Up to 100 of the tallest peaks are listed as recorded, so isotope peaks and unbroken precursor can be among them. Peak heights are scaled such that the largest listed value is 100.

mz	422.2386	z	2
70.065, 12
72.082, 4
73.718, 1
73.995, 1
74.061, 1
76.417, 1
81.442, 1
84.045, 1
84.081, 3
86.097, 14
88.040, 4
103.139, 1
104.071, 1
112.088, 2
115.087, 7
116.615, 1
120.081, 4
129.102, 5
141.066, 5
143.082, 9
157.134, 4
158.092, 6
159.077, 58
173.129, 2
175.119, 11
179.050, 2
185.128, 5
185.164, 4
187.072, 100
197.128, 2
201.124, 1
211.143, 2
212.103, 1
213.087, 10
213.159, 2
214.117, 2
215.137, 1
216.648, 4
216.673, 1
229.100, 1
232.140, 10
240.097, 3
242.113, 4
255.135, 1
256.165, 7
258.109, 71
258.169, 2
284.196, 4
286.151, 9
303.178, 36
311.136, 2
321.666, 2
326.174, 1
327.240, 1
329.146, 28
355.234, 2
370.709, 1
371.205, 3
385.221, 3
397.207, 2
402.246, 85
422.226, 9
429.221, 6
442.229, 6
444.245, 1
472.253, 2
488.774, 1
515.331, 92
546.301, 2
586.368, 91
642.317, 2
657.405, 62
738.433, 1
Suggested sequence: DAAALVAGR
P(correct): 99%
Modifications: none
Precursor mass error: +1.9 ppm
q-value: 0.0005
Protein match: tRNA (guanosine(18)-2'-O)-methyltransferase TARBP1 (TARBP1, Q13395)
Location: 186-194
Taxon: Homo sapiens
Observed mass: 842.463 Da
Fragment matches:
mz,ion
175.12,y1
232.14,y2
303.18,y3
402.25,y4
515.33,y5
258.17,y5(2+)
586.37,y6
657.41,y7
187.07,b2
258.11,b3
329.15,b4
442.23,b5
158.09,y1-NH3
286.15,y3-NH3
385.22,y4-NH3
240.10,b3-H2O
311.14,b4-H2O
88.04,a1
159.08,a2
115.09,int AA-CO
143.08,int AA
157.13,int AL-CO
185.13,int AL
185.16,int LV-CO
213.16,int LV
214.12,int AAA
256.17,int AAL
284.20,int ALV
355.23,int AALV
72.08,immonium V
86.10,immonium L/I
112.09,immonium R-NH3

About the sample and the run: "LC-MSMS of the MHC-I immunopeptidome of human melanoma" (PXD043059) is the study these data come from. Derived from Homo sapiens. Sample details: extract: MHC class I immunoprecipitated peptides. The spectra come from peptides that were not subjected to protease digestion. MS instrument: orbitrap.